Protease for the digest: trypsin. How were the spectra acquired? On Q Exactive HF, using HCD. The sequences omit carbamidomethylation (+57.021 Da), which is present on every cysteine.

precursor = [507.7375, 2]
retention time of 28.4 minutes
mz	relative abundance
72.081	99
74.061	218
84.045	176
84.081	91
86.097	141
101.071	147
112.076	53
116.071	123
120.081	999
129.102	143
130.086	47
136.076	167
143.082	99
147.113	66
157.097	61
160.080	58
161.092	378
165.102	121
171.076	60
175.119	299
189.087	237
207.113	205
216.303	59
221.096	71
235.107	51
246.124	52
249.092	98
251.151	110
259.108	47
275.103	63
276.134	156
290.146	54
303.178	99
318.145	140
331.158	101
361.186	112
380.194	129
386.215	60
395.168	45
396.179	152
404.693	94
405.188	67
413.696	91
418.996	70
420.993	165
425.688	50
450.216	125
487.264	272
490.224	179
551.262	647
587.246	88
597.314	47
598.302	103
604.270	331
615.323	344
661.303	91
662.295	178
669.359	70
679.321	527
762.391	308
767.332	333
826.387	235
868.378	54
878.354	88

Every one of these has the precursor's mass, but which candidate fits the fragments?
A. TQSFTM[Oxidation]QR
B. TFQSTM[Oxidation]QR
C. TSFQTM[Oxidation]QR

Answer: C
Matches (b and y ions) = 5 for A, 5 for B and 9 for C.

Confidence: high
Explained peaks: 120.081 (imm F), 551.262 (y4), 679.321 (y5), 161.092 (a2), 615.323 (y5-64), 762.391 (y6-64), 175.119 (y1), 487.264 (y4-64), 189.087 (b2), 826.387 (y6), 74.061 (a1), 207.113 (internal SF-28), 662.295 (y5-17), 84.045 (imm Q-17), 276.134 (y4^2), 101.071 (imm Q), 318.145 (b3-18), 450.216 (y3), 331.158 (y5-18^2), 303.178 (y2), 404.693 (y6-18^2), 413.696 (y6^2), 661.303 (y5-18), 405.188 (y6-17^2), 171.076 (b2-18), 386.215 (y3-64), 235.107 (internal SF)
Likely co-fragmented peptide: M[Oxidation]TYNEADR [z=2] - 249.092 (b2), 290.146 (y2), 490.224 (y4), 604.270 (y5), 767.332 (y6), 868.378 (y7)